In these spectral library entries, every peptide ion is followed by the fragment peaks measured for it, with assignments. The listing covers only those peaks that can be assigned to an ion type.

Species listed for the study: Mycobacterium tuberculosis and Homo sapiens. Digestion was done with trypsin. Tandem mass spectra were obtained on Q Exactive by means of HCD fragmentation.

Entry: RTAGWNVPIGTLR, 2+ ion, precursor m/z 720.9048
112.087	13% Imm-R-NH3
157.108	14% y1-H2O
158.091	11% y1-NH3
159.091	65% Imm-W
175.118	59% y1
215.139	5% TL internal
241.128	6% b2-NH3
268.165	7% PIG internal
271.176	10% y2-NH3
315.144	8% AGW internal
429.244	8% y4-NH3
639.381	12% y6-NH3
656.407	21% y6
669.304	7% b6-NH3
686.335	15% b6
711.900	25% prec-H2O^2
712.393	100% prec-NH3^2
755.477	6% y7
757.407	24% a7
768.376	7% b7-NH3
785.403	27% b7
869.521	7% y8
995.542	7% b9
1112.620	6% y10
1153.611	10% b11
1183.653	9% y11
1238.703	12% a12
1266.695	9% b12
1284.704	16% y12
Probability correct: 99%